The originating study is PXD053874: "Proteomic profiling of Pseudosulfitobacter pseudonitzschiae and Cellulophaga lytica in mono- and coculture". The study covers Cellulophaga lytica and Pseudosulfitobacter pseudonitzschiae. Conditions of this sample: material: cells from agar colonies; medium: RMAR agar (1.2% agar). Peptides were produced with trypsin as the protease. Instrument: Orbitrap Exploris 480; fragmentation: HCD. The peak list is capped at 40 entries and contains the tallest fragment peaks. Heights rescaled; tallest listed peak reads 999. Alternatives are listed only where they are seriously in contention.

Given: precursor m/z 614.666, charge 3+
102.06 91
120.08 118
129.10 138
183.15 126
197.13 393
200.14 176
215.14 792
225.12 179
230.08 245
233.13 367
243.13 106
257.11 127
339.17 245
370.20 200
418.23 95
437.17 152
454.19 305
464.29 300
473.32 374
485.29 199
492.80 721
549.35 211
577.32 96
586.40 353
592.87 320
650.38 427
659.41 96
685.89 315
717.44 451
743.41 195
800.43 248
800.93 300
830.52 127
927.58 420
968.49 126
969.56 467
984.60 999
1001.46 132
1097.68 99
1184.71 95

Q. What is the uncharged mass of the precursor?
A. 1840.976 Da = 3 × (m/z − 1.00728).

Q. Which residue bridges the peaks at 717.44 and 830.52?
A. Gap of 113.08 observed, consistent with residue mass 113.08 for leucine or isoleucine (L/I).

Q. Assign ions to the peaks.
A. 984.60 is y9+, 215.14 is a2+, 492.80 is y9++, 717.44 is y6+, 650.38 is y12++, 927.58 is y8+, 473.32 is y4+, 586.40 is y5+, 592.87 is y11++, 685.89 is y13++, 454.19 is b4-H2O+, 464.29 is y8++, 800.93 is y15++ M+1, 800.43 is y15++, 339.17 is b3-H2O+, 230.08 is int. ND, 549.35 is y10++, 743.41 is y14++, 225.12 is b2-H2O+, 200.14 is y3-NH3++, 129.10 is y1-H2O+, 830.52 is y7+, 243.13 is b2+, 1097.68 is y10+, 1184.71 is y11+, 102.06 is a1+

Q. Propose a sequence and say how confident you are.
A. ELNDADSIGPIMLGLRK (99%)

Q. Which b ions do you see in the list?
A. b2.